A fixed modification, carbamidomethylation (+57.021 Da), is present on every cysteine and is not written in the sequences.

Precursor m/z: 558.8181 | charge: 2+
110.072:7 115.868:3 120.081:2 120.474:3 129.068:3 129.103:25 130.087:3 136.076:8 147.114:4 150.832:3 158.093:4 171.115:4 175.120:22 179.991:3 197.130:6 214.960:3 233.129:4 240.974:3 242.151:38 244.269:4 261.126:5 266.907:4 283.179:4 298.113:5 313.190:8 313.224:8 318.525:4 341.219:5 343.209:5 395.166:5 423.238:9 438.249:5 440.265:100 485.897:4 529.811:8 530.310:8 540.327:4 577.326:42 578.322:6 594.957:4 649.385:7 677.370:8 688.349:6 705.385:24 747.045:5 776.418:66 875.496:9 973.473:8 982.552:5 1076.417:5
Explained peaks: imm H at 110.07; b2 at 129.07; y1-NH3 at 158.09; internal-GL at 171.12; y1 at 175.12; b3 at 242.15; a4 at 313.22; b4 at 341.22; y3 at 343.21; y4-NH3 at 423.24; y8^2 at 438.25; y4 at 440.27; b6 at 540.33; y5 at 577.33; a7 at 649.39; b7 at 677.37; y6-NH3 at 688.35; y6 at 705.39; y7 at 776.42; y8 at 875.50
Best candidate: AGLVAQHPPAR 99%
Calculated mass: 1115.6200 Da
Matched intensity: 70%
Bonds covered: 8 of 10
Order not shown by the fragments: A1-G2, P9-A10

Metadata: The sample is from Homo sapiens. The fragmentation method was HCD.